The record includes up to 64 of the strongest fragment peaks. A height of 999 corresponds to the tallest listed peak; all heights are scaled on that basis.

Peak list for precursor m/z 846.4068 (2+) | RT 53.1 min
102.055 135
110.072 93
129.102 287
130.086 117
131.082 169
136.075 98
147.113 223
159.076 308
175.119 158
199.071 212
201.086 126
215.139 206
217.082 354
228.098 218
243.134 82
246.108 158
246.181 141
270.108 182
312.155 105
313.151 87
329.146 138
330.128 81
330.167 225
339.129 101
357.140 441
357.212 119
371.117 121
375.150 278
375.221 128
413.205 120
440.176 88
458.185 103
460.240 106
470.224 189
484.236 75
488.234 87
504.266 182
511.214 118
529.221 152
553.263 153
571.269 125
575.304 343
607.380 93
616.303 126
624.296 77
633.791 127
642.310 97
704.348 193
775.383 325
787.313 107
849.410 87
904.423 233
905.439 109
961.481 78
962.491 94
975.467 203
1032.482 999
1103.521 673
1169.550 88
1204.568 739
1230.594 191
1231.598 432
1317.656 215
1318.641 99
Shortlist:
1) SASELTAGAEAEAEEVK, 99%
Modifications: none
Molecular formula: C69H114N18O31
Calculated monoisotopic mass: 1690.7897 Da
Precursor error: +5.5 ppm
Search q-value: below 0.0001
Measured neutral mass: 1690.799 Da
Order taken from the database: S1-A2
Identified fragments:
102.055 135 immonium E
110.072 93 ?
129.102 287 y1-18
130.086 117 y1-17
131.082 169 a2
136.075 98 ?
147.113 223 y1
159.076 308 b2
175.119 158 ?
199.071 212 int. SE-18
201.086 126 int. AE
215.139 206 int. LT
217.082 354 int. SE
228.098 218 b3-18
243.134 82 int. EL
246.108 158 b3
246.181 141 y2
270.108 182 ?
312.155 105 int. SEL-18
313.151 87 ?
329.146 138 int. AGAE
330.128 81 int. EAE
330.167 225 int. SEL
339.129 101 ?
357.140 441 b4-18
357.212 119 y3-18
371.117 121 ?
375.150 278 b4
375.221 128 y3
413.205 120 ?
440.176 88 ?
458.185 103 ?
460.240 106 a5
470.224 189 b5-18
484.236 75 ?
488.234 87 b5
504.266 182 y4
511.214 118 ?
529.221 152 ?
553.263 153 ?
571.269 125 b6-18
575.304 343 y5
607.380 93 ?
616.303 126 ?
624.296 77 ?
633.791 127 ?
642.310 97 b7-18
704.348 193 y6
775.383 325 y7
787.313 107 ?
849.410 87 ?
904.423 233 y8
905.439 109 ?
961.481 78 ?
962.491 94 ?
975.467 203 y9
1032.482 999 y10
1103.521 673 y11
1169.550 88 ?
1204.568 739 y12
1230.594 191 ?
1231.598 432 ?
1317.656 215 y13
1318.641 99 ?

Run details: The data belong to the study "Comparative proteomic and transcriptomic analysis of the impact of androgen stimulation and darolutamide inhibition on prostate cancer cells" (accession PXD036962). Sample organism: Homo sapiens. The sample: strain: VCaP; material: prostate cancer cell line. The protease used was trypsin. Mass spectrometer: Q Exactive Plus. Fragmentation method: HCD.